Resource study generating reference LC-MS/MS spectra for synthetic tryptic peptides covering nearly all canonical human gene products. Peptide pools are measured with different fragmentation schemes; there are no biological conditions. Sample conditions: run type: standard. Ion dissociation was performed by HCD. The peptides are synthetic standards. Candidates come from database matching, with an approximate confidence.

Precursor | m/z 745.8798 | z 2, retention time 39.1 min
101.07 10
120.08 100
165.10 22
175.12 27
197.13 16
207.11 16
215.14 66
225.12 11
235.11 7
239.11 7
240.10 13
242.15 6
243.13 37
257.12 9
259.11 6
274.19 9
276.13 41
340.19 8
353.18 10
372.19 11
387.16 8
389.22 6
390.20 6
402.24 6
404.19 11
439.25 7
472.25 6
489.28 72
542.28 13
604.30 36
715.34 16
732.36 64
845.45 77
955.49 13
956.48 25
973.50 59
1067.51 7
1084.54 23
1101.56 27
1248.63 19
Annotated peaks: 175.12 [y1 +R], 274.19 [y2 +V], 402.24 [y3 +Q], 489.28 [y4 +S], 604.30 [y5 +D], 732.36 [y6 +Q], 845.45 [y7 +L], 973.50 [y8 +Q], 1101.56 [y9 +Q], 1248.63 [y10 +F], 243.13 [b2 +EL], 390.20 [b3 +F], 472.25 [y4-NH3], 715.34 [y6-NH3], 955.49 [y8-H2O], 956.48 [y8-NH3], 1084.54 [y9-NH3], 542.28 [y9-H2O^2], 225.12 [b2-H2O], 372.19 [b3-H2O], 215.14 [a2], 242.15 [int(QL)], 257.12 [int(QQ)], 276.13 [int(FQ)], 389.22 [int(LFQ)], 404.19 [int(FQQ)], 101.07 [Q immonium], 120.08 [F immonium]
Shortlist:
1. ELFQQLQDSQVR, confident, 99%
Modified residues: none | Calculated mass: 1489.7525 Da | Precursor mass error: -5.0 ppm | Share of listed intensity explained: 87% | Bond coverage: 10 of 11 | Neutral mass: 1489.745 Da